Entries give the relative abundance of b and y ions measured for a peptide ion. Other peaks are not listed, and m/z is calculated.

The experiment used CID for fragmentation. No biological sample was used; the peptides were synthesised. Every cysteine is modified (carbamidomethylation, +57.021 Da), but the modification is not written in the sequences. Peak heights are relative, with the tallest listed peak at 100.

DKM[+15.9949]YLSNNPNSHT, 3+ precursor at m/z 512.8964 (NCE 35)
- 196.086	1 = b3(2+)
- 244.129	2 = b2
- 257.124	1 = y2
- 278.130	36 = y5(2+)
- 334.160	10 = b5(2+)
- 335.151	13 = y6(2+)
- 344.156	2 = y3
- 377.676	8 = b6(2+)
- 391.165	2 = b3
- 392.173	11 = y7(2+)
- 434.697	9 = b7(2+)
- 435.689	21 = y8(2+)
- 458.199	5 = y4
- 492.231	100 = y9(2+)
- 540.245	2 = b9(2+)
- 554.228	9 = b4
- 555.252	87 = y5
- 573.762	3 = y10(2+)
- 597.266	1 = b10(2+)
- 640.782	1 = b11(2+)
- 647.280	4 = y11(2+)
- 667.312	22 = b5
- 669.295	16 = y6
- 709.312	6 = b12(2+)
- 754.344	8 = b6
- 783.338	3 = y7
- 868.387	5 = b7
- 870.370	6 = y8
- 982.430	8 = b8
- 983.454	4 = y9
- 1146.517	1 = y10

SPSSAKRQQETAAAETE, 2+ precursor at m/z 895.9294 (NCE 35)
- 272.124	1 = b3
- 359.156	1 = b4
- 378.151	1 = y3
- 421.728	1 = b8(2+)
- 430.193	4 = b5
- 449.188	1 = y4
- 520.225	3 = y5
- 550.278	2 = b10(2+)
- 558.288	5 = b6
- 591.262	4 = y6
- 600.802	2 = b11(2+)
- 617.289	1 = y11(2+)
- 636.321	11 = b12(2+)
- 671.839	36 = b13(2+)
- 681.336	4 = y12(2+)
- 692.310	8 = y7
- 707.358	46 = b14(2+)
- 714.389	10 = b7
- 716.855	2 = y13(2+)
- 760.371	10 = y14(2+)
- 771.879	100 = b15(2+)
- 803.887	26 = y15(2+)
- 821.352	2 = y8
- 822.403	64 = b16(2+)
- 842.448	9 = b8
- 852.413	4 = y16(2+)
- 949.411	2 = y9
- 970.506	15 = b9
- 1077.469	2 = y10
- 1099.549	27 = b10
- 1200.597	11 = b11
- 1233.571	14 = y11
- 1271.634	24 = b12
- 1342.671	12 = b13
- 1361.666	5 = y12
- 1413.708	6 = b14
- 1432.703	2 = y13
- 1519.735	2 = y14
- 1542.751	2 = b15
- 1606.767	1 = y15
- 1643.798	1 = b16

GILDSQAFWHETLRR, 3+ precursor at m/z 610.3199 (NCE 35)
- 171.113	1 = b2
- 175.119	1 = y1
- 284.197	2 = b3
- 331.220	1 = y2
- 337.701	1 = y5(2+)
- 399.224	2 = b4
- 406.230	1 = y6(2+)
- 444.304	1 = y3
- 486.256	1 = b5
- 499.270	1 = y7(2+)
- 545.352	1 = y4
- 572.804	3 = y8(2+)
- 578.283	1 = b10(2+)
- 608.323	1 = y9(2+)
- 642.804	1 = b11(2+)
- 672.352	4 = y10(2+)
- 674.394	1 = y5
- 685.352	1 = b7
- 693.328	1 = b12(2+)
- 715.868	21 = y11(2+)
- 749.870	1 = b13(2+)
- 773.381	51 = y12(2+)
- 811.453	1 = y6
- 827.920	1 = b14(2+)
- 829.924	100 = y13(2+)
- 832.420	1 = b8
- 997.533	1 = y7
- 1018.499	1 = b9
- 1155.558	1 = b10
- 1284.601	1 = b11

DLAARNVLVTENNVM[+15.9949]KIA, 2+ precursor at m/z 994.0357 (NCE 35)
- 300.155	1 = b3
- 331.234	1 = y3
- 371.193	30 = b4
- 478.269	3 = y4
- 518.261	1 = y9(2+)
- 527.294	2 = b5
- 527.306	2 = b10(2+)
- 577.338	1 = y5
- 624.337	1 = y11(2+)
- 641.337	3 = b6
- 691.381	4 = y6
- 705.870	6 = b13(2+)
- 730.893	1 = y13(2+)
- 740.405	13 = b7
- 755.405	8 = b14(2+)
- 805.424	9 = y7
- 808.943	18 = y14(2+)
- 844.462	5 = y15(2+)
- 853.489	23 = b8
- 879.980	7 = y16(2+)
- 892.970	9 = b16(2+)
- 934.466	6 = y8
- 936.522	43 = y17(2+)
- 949.512	100 = b17(2+)
- 952.557	62 = b9
- 1035.514	18 = y9
- 1053.605	13 = b10
- 1134.582	6 = y10
- 1182.648	18 = b11
- 1247.666	4 = y11
- 1296.691	7 = b12
- 1346.735	1 = y12
- 1410.734	6 = b13
- 1460.778	1 = y13
- 1509.802	24 = b14
- 1616.879	28 = y14
- 1656.837	7 = b15
- 1784.932	1 = b16

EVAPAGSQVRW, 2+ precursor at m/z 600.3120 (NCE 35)
- 205.097	4 = y1
- 229.118	4 = b2
- 300.155	6 = b3
- 361.198	14 = y2
- 366.693	1 = y6(2+)
- 397.208	1 = b4
- 450.738	100 = y8(2+)
- 460.267	5 = y3
- 468.245	2 = b5
- 486.257	41 = y9(2+)
- 498.267	4 = b10(2+)
- 525.267	1 = b6
- 535.791	1 = y10(2+)
- 588.325	5 = y4
- 612.299	1 = b7
- 675.357	4 = y5
- 732.379	12 = y6
- 740.357	1 = b8
- 803.416	2 = y7
- 839.426	3 = b9
- 900.469	39 = y8
- 971.506	7 = y9
- 995.527	3 = b10

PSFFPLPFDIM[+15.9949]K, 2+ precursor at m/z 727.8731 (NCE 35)
- 294.148	2 = y2
- 332.160	9 = b3
- 383.694	1 = y6(2+)
- 407.232	6 = y3
- 440.236	1 = y7(2+)
- 479.229	15 = b4
- 522.259	3 = y4
- 562.296	4 = y9(2+)
- 576.282	3 = b5
- 635.831	3 = y10(2+)
- 669.328	1 = y5
- 679.347	2 = y11(2+)
- 689.366	14 = b6
- 766.380	30 = y6
- 786.419	1 = b7
- 879.464	4 = y7
- 933.487	3 = b8
- 976.517	100 = y8
- 1048.514	8 = b9
- 1123.586	16 = y9
- 1161.598	3 = b10
- 1270.654	5 = y10
- 1308.633	2 = b11
- 1357.686	2 = y11

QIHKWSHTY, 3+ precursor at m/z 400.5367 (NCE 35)
- 182.081	65 = y1
- 190.108	1 = b3(2+)
- 242.150	7 = b2
- 254.114	3 = y4(2+)
- 254.156	3 = b4(2+)
- 283.129	100 = y2
- 347.153	14 = y5(2+)
- 347.195	14 = b5(2+)
- 379.209	55 = b3
- 390.711	2 = b6(2+)
- 411.201	62 = y6(2+)
- 420.188	4 = y3
- 459.241	28 = b7(2+)
- 479.730	59 = y7(2+)
- 507.220	21 = y4
- 507.304	21 = b4
- 509.764	98 = b8(2+)
- 536.272	12 = y8(2+)
- 693.299	27 = y5
- 693.383	27 = b5
- 780.415	1 = b6
- 821.394	1 = y6
- 917.474	1 = b7
- 958.453	1 = y7

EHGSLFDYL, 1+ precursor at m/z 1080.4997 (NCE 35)
- 324.130	2 = b3
- 410.192	1 = y3
- 411.162	1 = b4
- 524.246	7 = b5
- 557.261	2 = y4
- 670.345	4 = y5
- 671.315	25 = b6
- 757.377	4 = y6
- 786.342	35 = b7
- 814.398	12 = y7
- 949.405	100 = b8
- 951.457	6 = y8

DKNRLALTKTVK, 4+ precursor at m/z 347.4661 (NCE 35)
- 147.113	55 = y1
- 159.113	1 = y4(3+)
- 172.096	4 = b4(3+)
- 174.118	18 = y3(2+)
- 192.795	2 = y5(3+)
- 230.490	11 = y6(3+)
- 233.470	3 = b6(3+)
- 238.166	8 = y4(2+)
- 244.129	9 = b2
- 246.181	28 = y2
- 254.169	4 = y7(3+)
- 257.640	11 = b4(2+)
- 271.164	7 = b7(3+)
- 288.689	9 = y5(2+)
- 291.864	10 = y8(3+)
- 304.847	13 = b8(3+)
- 347.229	1 = y3
- 349.701	3 = b6(2+)
- 358.172	6 = b3
- 380.750	8 = y7(2+)
- 381.228	9 = b10(3+)
- 381.912	100 = y10(3+)
- 406.243	30 = b7(2+)
- 414.251	47 = b11(3+)
- 424.610	14 = y11(3+)
- 437.292	25 = y8(2+)
- 456.767	71 = b8(2+)
- 475.324	10 = y4
- 514.273	3 = b4
- 515.343	3 = y9(2+)
- 520.814	45 = b9(2+)
- 571.338	5 = b10(2+)
- 572.364	3 = y10(2+)
- 576.372	7 = y5
- 627.357	2 = b5
- 636.411	1 = y11(2+)
- 689.456	1 = y6
- 698.394	4 = b6
- 760.493	1 = y7
- 811.478	1 = b7
- 912.526	1 = b8

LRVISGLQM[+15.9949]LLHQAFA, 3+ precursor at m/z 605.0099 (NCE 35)
- 185.134	1 = b3(2+)
- 237.123	3 = y2
- 270.192	1 = b2
- 285.192	1 = b5(2+)
- 308.160	1 = y3
- 369.261	1 = b3
- 370.245	1 = b7(2+)
- 400.227	1 = y7(2+)
- 434.274	1 = b8(2+)
- 436.219	1 = y4
- 473.744	1 = y8(2+)
- 482.345	1 = b4
- 507.792	1 = b9(2+)
- 537.774	1 = y9(2+)
- 564.334	2 = b10(2+)
- 569.377	1 = b5
- 573.278	1 = y5
- 594.316	1 = y10(2+)
- 620.876	2 = b11(2+)
- 622.826	1 = y11(2+)
- 626.398	1 = b6
- 666.342	1 = y12(2+)
- 686.362	1 = y6
- 689.405	4 = b12(2+)
- 739.482	1 = b7
- 753.435	5 = b13(2+)
- 772.419	1 = y14(2+)
- 788.953	100 = b14(2+)
- 799.446	1 = y7
- 850.469	1 = y15(2+)
- 862.487	17 = b15(2+)
- 867.541	1 = b8
- 946.482	1 = y8
- 1014.576	1 = b9
- 1074.540	1 = y9
- 1127.661	1 = b10
- 1240.745	1 = b11

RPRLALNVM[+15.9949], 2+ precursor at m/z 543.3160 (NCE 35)
- 166.053	13 = y1
- 254.161	40 = b2
- 262.177	1 = b4(2+)
- 265.122	9 = y2
- 297.695	2 = b5(2+)
- 354.237	7 = b6(2+)
- 379.165	4 = y3
- 410.262	9 = b3
- 411.259	85 = b7(2+)
- 460.793	100 = b8(2+)
- 465.266	3 = y8(2+)
- 492.249	5 = y4
- 523.346	5 = b4
- 563.286	2 = y5
- 594.383	3 = b5
- 676.370	5 = y6
- 707.468	3 = b6
- 821.510	6 = b7
- 832.471	31 = y7
- 920.579	17 = b8
- 929.524	15 = y8

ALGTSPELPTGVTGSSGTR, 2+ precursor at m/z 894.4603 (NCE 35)
- 276.167	1 = y2
- 333.188	2 = y3
- 343.198	1 = b4
- 411.209	1 = y9(2+)
- 420.220	2 = y4
- 430.230	4 = b5
- 507.252	2 = y5
- 510.259	1 = y11(2+)
- 527.282	1 = b6
- 564.274	7 = y6
- 566.801	3 = y12(2+)
- 631.323	1 = y13(2+)
- 656.325	5 = b7
- 665.321	20 = y7
- 679.849	25 = y14(2+)
- 723.365	15 = y15(2+)
- 764.390	5 = y8
- 769.409	20 = b8
- 773.889	2 = y16(2+)
- 802.400	16 = y17(2+)
- 821.411	7 = y9
- 866.462	5 = b9
- 922.459	3 = y10
- 967.509	2 = b10
- 1019.512	100 = y11
- 1024.531	1 = b11
- 1123.599	7 = b12
- 1132.596	15 = y12
- 1224.647	3 = b13
- 1261.638	2 = y13
- 1281.668	1 = b14
- 1358.691	46 = y14
- 1368.701	1 = b15
- 1445.723	8 = y15
- 1455.733	1 = b16
- 1512.754	1 = b17
- 1546.771	1 = y16
- 1603.792	1 = y17
- 1613.802	1 = b18

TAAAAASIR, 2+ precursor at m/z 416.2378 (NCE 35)
- 173.092	43 = b2
- 175.119	7 = y1
- 244.129	29 = b3
- 259.158	1 = y5(2+)
- 288.203	8 = y2
- 294.677	2 = y6(2+)
- 315.166	37 = b4
- 330.195	18 = y7(2+)
- 365.714	2 = y8(2+)
- 375.235	27 = y3
- 386.203	34 = b5
- 446.272	66 = y4
- 457.241	13 = b6
- 517.309	74 = y5
- 544.273	4 = b7
- 588.346	48 = y6
- 657.357	2 = b8
- 659.383	100 = y7
- 730.421	2 = y8